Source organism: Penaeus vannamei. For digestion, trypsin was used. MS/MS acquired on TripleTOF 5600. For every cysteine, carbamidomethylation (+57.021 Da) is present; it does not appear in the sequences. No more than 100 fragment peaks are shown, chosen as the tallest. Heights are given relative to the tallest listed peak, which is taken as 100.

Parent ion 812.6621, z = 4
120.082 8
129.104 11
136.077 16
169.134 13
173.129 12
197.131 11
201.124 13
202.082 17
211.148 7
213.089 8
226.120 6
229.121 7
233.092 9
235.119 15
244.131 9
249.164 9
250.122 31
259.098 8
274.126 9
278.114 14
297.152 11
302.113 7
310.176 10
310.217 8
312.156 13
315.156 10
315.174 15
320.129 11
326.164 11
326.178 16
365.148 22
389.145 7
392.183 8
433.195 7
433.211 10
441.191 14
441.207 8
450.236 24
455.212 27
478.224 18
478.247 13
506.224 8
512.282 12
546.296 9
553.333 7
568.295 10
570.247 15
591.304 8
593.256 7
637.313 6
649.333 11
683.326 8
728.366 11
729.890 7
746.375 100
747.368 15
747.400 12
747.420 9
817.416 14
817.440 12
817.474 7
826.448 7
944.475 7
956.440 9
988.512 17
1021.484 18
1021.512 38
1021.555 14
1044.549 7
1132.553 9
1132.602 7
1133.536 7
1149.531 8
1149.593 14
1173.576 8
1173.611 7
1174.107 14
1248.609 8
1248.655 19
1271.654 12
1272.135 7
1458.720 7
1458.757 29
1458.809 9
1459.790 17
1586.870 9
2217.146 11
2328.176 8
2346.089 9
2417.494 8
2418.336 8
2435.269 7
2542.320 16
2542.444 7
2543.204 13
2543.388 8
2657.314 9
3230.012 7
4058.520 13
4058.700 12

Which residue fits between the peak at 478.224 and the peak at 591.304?
The gap amounts to 113.080; the matching residue is leucine or isoleucine (L/I) at residue mass 113.084.

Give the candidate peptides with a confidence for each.
LSNYLDPVEELSWDKPIVQGFAPHTTYK [firm]

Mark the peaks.
746.375 is y6 | 1021.512 is y9 | 1458.757 is y13 | 455.212 is internal PVEE | 450.236 is a4 | 365.148 is internal SNY | 1248.655 is y11 | 478.224 is b4 | 2542.320 is y22 | 136.077 is imm Y | 817.416 is y7 | 312.156 is internal DPV | 201.124 is b2 | 1271.654 is y22^2+ | 173.129 is a2 | 297.152 is b3-H2O | 728.366 is y6-H2O | 2217.146 is y19 | 649.333 is y5 | 310.176 is y2 | 568.295 is internal PVEEL | 1586.870 is y14 | 1132.553 is y10-NH3 | 2657.314 is y23 | 120.082 is imm F | 392.183 is internal YLD | 506.224 is internal NYLD | 1173.576 is y20^2+ | 2328.176 is y20-H2O | 591.304 is b5 | 729.890 is y13^2+ | 944.475 is y16^2+ | 1458.720 is y25-NH3^2+ | 389.145 is internal SWD | 1044.549 is y18^2+

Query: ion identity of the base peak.
Peak at m/z 746.375, assigned y6: the last 6 residues (PHTTYK), charge 1+.